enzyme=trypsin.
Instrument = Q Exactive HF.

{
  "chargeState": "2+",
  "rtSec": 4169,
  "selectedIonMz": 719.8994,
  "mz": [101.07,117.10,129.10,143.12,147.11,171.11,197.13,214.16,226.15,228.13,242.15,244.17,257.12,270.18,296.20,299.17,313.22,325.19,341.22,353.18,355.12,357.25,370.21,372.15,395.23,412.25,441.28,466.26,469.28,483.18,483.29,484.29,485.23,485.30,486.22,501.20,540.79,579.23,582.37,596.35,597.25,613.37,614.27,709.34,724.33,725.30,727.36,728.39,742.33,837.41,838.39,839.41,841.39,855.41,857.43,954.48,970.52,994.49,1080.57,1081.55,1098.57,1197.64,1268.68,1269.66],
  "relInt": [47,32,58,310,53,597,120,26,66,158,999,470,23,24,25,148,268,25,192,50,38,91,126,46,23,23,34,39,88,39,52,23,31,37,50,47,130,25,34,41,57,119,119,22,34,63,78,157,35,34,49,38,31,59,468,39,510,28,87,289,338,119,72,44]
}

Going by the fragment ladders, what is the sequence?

For the precursor at m/z 719.8994 in charge state 2+, the neutral mass is 1437.784 Da.

From a start of water plus a proton (19.018), the y ions read from the C-terminal end:
y1 147.11: +128.09 = K
y2 244.17: +97.06 = P
y3 357.25: +113.08 = L/I
y4 485.30: +128.05 = Q
y5 613.37: +128.07 = Q
y6 728.39: +115.02 = D
y7 857.43: +129.04 = E
y8 970.52: +113.09 = L/I
y9 1098.57: +128.05 = Q
y10 1197.64: +99.07 = V
y11 1268.68: +71.04 = A
Taking the last y ion from MH+ leaves 170.11 = a gap that fits A + V, or G + L/I (order open)

Start at 1.007 (a proton) and follow the b series from the N-terminus:
b2 171.11: +170.10 = a gap that fits A + V, or G + L/I (order open)
b3 242.15: +71.04 = A
b4 341.22: +99.07 = V
b5 469.28: +128.06 = Q
b(n) 954.48: +485.20 = an open gap

Putting the steps together: (170.10 Da)AVQLEDQQLPK. This is not a full sequence. L is written for L/I.

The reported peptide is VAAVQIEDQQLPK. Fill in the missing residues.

Gap 170.10 -> VA (170.106)
The whole peptide comes to 1437.783 Da, against 1437.784 measured.

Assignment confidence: almost certain
Peak annotations: 101.07 = immonium Q | 129.10 = y1-H2O | 143.12 = a2 | 147.11 = y1 | 171.11 = b2 | 214.16 = a3 | 226.15 = y2-H2O | 228.13 = int VQ | 242.15 = b3 | 244.17 = y2 | 257.12 = int QQ | 299.17 = int AVQ | 313.22 = a4 | 341.22 = b4 | 357.25 = y3 | 370.21 = int QQL | 372.15 = int DQQ | 412.25 = int AVQI | 441.28 = a5 | 469.28 = b5 | 485.23 = int DQQL | 485.30 = y4 | 486.22 = int QIED | 501.20 = int EDQQ | 540.79 = y9-H2O^2 | 613.37 = y5 | 728.39 = y6 | 857.43 = y7 | 954.48 = b9 | 970.52 = y8 | 1080.57 = y9-H2O | 1081.55 = y9-NH3 | 1098.57 = y9 | 1197.64 = y10 | 1268.68 = y11